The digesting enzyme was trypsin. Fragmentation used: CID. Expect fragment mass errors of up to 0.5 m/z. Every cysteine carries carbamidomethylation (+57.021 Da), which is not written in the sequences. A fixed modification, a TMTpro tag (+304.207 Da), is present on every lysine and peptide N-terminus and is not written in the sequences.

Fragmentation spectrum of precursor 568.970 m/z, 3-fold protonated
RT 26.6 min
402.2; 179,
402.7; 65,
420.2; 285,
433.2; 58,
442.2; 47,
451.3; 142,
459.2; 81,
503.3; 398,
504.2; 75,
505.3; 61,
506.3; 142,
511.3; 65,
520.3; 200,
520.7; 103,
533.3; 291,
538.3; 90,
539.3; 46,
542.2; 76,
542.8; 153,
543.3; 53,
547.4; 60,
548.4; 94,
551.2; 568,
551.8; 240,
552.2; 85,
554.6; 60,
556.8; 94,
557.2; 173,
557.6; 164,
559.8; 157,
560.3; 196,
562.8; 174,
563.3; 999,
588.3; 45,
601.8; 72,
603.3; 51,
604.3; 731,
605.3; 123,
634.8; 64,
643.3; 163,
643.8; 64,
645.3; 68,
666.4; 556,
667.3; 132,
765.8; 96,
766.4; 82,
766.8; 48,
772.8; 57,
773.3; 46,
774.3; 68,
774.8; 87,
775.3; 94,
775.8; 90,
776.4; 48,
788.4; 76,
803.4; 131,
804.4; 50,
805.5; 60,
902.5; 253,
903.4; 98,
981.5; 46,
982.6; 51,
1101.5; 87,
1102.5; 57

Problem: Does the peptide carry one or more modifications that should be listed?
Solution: None.

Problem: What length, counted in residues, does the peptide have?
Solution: It contains 12 residues.

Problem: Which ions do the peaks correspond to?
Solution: 503.3 -> y4, 666.4 -> y5, 803.4 -> y6, 402.2 -> y6 2+, 459.2 -> y7 2+, 1101.5 -> y9, 551.2 -> y9 2+, 643.3 -> y11 2+, 420.2 -> b1, 533.3 -> b2, 604.3 -> b3, 788.4 -> b5, 902.5 -> b6, 520.3 -> b7 2+, 601.8 -> b8 2+, 645.3 -> b9 2+, 765.8 -> b11 2+, 563.3 -> parent-H2O 3+, 504.2 -> y4 iso1, 605.3 -> b3 iso1, 667.3 -> y5 iso1, 804.4 -> y6 iso1, 903.4 -> b6 iso1, 1102.5 -> y9 iso1

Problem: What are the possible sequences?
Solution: DIAPSNHYSLQR, 99%

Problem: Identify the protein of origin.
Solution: 2-hydroxyacylsphingosine 1-beta-galactosyltransferase (UGT8, Q16880), residues 61 to 72.